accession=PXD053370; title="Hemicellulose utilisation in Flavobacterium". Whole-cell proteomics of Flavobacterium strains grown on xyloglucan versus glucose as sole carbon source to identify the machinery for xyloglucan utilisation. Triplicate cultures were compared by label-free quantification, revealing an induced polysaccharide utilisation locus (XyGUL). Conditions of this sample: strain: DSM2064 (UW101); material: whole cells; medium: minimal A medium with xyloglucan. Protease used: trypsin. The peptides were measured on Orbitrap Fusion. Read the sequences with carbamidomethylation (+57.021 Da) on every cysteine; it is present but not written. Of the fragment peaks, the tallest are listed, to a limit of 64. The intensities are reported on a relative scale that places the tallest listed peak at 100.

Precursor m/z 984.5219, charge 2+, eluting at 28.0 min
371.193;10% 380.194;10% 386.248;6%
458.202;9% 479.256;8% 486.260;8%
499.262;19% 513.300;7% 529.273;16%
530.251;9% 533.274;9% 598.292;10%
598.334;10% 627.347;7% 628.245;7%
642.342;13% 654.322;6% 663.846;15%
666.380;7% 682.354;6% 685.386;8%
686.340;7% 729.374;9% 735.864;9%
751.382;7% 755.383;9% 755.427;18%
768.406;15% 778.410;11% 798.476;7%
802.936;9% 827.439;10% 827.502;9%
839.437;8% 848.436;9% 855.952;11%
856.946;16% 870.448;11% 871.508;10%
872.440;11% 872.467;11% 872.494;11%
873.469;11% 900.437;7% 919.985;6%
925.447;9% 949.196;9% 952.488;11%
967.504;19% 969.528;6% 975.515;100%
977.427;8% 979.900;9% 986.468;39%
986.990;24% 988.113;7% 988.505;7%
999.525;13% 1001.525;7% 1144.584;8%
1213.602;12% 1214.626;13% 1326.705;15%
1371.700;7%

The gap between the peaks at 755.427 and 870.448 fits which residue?
Delta = 115.021; match: aspartate (D) (residue mass 115.027).

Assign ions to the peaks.
- y4, 499.262
- y5 +V, 598.334
- y10, 999.525
- y12 +DV, 1213.602
- y13 +I, 1326.705
- y13²⁺, 663.846
- y16²⁺ +VDL, 827.439
- y17²⁺ +G, 855.952
- y18²⁺ +K, 919.985
- b6, 642.342
- b7 +I, 755.427
- b8 +D, 870.448
- b9 +V, 969.528
- b9-NH3, 952.488
- prec-H2O²⁺, 975.515

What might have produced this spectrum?
EKGVDLIDVSSGGLVSHQK (secure, 99%)

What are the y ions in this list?
y4, y5, y10, y12, y13, y16, y17 and y18.

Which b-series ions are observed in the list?
b6, b7, b8 and b9.

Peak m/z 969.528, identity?
Assignment for m/z 969.528: b9, i.e. the first 9 residues (EKGVDLIDV), charge 1+.

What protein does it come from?
NADPH dehydrogenase (namA, A0AAC9GIT8, Flavobacterium anhuiense), residues 256 to 274; it is shared, with other genes numbering 2.